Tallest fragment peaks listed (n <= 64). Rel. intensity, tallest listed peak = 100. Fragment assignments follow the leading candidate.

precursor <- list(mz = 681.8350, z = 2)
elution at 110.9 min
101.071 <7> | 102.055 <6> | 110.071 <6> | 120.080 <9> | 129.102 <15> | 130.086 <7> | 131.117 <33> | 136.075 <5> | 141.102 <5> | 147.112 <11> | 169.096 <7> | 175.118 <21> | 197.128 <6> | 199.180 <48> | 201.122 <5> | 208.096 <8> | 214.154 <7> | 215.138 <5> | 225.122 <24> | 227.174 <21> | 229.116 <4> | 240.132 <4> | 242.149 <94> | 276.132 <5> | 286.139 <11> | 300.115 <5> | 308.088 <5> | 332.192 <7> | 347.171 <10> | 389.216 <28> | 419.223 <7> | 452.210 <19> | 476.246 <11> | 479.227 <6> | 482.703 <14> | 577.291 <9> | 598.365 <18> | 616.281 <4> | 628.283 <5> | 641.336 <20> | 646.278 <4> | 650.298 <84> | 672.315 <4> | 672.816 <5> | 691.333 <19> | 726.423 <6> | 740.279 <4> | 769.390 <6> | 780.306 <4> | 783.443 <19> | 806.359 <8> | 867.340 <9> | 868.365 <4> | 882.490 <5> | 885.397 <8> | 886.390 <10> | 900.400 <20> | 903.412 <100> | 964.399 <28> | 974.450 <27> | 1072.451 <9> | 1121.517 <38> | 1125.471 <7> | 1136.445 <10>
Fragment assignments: y1 at 147.112, y3 at 332.192, y4 at 419.223, y5 at 476.246, y6 at 577.291, y7 at 691.333, y8 at 806.359, y9 at 903.412, y9++ at 452.210, y10 at 974.450, y11 at 1121.517, b2 at 242.149, b3 at 389.216, y1-H2O at 129.102, y1-NH3 at 130.086, y9-H2O at 885.397, y9-NH3 at 886.390, y12-H2O++ at 616.281, b2-NH3 at 225.122, a2 at 214.154, int(AP-CO) at 141.102, int(AP) at 169.096, int(QF) at 276.132, int(QFA) at 347.171, imm. Q at 101.071, imm. F at 120.080
Best match: IQFAPDNTGSGQK (confidence 0.99)
Bond coverage: 10 of 12; Protein match: Arrestin 3a, retinal (X-arrestin) isoform X1 (arr3a, A0AC58GJK7); Location: 239-251

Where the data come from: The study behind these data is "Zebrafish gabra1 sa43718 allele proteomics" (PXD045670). Sample organism: Danio rerio. Experimental condition: material: whole brain homogenate. The peptides result from digestion with trypsin. Instrument of acquisition: Q Exactive.